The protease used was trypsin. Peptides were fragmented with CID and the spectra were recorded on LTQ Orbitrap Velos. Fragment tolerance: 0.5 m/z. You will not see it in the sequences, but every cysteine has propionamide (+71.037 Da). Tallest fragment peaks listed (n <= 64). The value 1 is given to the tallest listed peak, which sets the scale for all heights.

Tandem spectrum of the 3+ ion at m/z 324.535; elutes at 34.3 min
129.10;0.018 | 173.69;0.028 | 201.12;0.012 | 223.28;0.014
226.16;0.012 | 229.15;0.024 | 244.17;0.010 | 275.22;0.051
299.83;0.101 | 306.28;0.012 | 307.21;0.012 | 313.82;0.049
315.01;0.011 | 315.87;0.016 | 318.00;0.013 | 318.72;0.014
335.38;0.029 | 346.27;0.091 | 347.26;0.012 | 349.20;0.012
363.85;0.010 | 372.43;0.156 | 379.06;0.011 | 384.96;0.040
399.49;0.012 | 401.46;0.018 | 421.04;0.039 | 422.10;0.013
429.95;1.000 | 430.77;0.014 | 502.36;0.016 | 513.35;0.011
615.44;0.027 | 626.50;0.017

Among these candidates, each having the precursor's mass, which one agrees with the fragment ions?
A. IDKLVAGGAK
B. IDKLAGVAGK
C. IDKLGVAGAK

It is C, IDKLGVAGAK. Compare the matched b and y ions: 7 for A, 10 for B and 12 for C.

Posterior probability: 0.99
Labelled peaks: y3 = 275.22, y4 = 346.27, y4^2 = 173.69, y7 = 615.44, y8^2 = 372.43, y9^2 = 429.95, b2 = 229.15, b6^2 = 313.82, y7-NH3^2 = 299.83, y9-H2O^2 = 421.04